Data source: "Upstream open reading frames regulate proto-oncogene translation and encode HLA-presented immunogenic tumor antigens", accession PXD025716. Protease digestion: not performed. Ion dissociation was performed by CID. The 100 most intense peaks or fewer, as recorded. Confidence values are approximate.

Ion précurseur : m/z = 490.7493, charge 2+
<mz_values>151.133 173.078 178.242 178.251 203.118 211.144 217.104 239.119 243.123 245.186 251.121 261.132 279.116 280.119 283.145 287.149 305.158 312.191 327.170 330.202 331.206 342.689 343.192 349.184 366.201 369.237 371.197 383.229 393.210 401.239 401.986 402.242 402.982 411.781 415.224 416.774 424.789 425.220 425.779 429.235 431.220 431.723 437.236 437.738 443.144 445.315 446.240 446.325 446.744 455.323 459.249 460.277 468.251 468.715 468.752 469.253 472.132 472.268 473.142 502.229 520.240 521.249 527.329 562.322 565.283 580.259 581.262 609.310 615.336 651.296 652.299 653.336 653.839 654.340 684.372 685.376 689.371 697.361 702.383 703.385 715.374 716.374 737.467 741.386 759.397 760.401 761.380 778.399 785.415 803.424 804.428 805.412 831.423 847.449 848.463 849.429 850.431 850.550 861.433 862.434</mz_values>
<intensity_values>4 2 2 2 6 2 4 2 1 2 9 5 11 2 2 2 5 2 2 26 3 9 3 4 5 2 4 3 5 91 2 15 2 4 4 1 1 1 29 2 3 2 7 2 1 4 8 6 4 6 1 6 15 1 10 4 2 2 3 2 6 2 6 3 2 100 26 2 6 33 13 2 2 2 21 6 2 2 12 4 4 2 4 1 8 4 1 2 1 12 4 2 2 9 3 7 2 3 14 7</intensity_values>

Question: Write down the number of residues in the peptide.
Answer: Peptide length = 9 residues.

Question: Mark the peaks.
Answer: 211.144 [internal PL], 251.121 [a2], 279.116 [b2], 280.119 [b2 isotope], 312.191 [y3-H2O], 330.202 [y3], 331.206 [y3 isotope], 383.229 [y4-H2O], 401.239 [y4], 402.242 [y4 isotope], 580.259 [b5], 581.262 [b5 isotope], 651.296 [b6], 652.299 [b6 isotope], 684.372 [y7-H2O], 685.376 [y7-H2O isotope], 702.383 [y7], 703.385 [y7 isotope], 861.433 [b8], 862.434 [b8 isotope]

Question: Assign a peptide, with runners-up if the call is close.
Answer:
1. FMPGFAPLT - 0.98

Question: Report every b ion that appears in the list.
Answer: b2, b5, b6 and b8.